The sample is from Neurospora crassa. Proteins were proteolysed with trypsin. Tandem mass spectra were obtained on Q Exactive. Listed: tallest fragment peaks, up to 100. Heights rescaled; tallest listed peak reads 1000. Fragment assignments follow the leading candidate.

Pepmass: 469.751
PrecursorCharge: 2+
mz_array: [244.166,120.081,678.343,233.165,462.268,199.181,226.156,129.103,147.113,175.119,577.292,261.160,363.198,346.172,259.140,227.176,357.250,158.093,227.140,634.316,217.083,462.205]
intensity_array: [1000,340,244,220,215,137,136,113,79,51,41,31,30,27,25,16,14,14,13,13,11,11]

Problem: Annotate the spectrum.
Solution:
- 120.081: immonium F
- 158.093: y1-NH3
- 175.119: y1
- 217.083: int(TD)
- 233.165: a2
- 259.140: y2-NH3
- 261.160: b2
- 346.172: y3-NH3
- 363.198: y3
- 462.268: y4
- 577.292: y5
- 678.343: y6

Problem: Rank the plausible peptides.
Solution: FITDVSTR
Match probability: 99%
Other contenders: nothing close

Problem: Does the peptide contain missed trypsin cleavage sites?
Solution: None present.

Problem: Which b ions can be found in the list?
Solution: b2.

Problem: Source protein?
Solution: Large ribosomal subunit protein mL53 (mrpl44, Q7SGH0), residues 5 to 12.

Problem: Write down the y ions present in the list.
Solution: y1, y3, y4, y5 and y6.